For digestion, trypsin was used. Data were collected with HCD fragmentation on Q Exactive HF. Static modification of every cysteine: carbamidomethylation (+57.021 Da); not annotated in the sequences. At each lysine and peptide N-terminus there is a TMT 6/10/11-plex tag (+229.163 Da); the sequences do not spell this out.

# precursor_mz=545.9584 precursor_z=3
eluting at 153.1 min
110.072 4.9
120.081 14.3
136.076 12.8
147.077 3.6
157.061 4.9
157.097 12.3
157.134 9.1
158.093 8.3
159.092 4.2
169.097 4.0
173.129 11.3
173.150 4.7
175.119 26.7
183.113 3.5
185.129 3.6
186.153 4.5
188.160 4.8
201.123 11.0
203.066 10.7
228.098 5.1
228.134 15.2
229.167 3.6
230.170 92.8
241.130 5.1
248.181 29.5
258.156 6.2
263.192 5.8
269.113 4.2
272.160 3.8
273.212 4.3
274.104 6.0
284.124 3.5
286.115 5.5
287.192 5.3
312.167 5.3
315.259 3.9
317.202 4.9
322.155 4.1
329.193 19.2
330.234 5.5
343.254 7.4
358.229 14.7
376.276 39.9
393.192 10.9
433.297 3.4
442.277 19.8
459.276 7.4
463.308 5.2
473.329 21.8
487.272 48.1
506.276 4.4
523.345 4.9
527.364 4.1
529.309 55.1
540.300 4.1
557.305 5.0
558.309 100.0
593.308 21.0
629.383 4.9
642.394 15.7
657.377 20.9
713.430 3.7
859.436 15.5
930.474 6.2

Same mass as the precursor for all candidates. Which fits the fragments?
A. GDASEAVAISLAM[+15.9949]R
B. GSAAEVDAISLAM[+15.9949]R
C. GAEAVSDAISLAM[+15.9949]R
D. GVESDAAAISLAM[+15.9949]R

C = GAEAVSDAISLAM[+15.9949]R. b and y ions that find a matching peak: 8 for A, 8 for B, 12 for C and 8 for D.

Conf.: secure
Assignments: y1-NH3+ = 158.093, y1+ = 175.119, whole tag = 230.170, y2-CH4SO+ = 258.156, int. AIS = 272.160, int. SDA = 274.104, b1+ = 287.192, y2+ = 322.155, y3-CH4SO+ = 329.193, a2+ = 330.234, b2+ = 358.229, y3+ = 393.192, y4-CH4SO+ = 442.277, a3+ = 459.276, b3+ = 487.272, y4+ = 506.276, y5-CH4SO+ = 529.309, b4-H2O+ = 540.300, b4+ = 558.309, y5+ = 593.308, a5+ = 629.383, y6-CH4SO+ = 642.394, b5+ = 657.377, y7-CH4SO+ = 713.430, b7+ = 859.436, b8+ = 930.474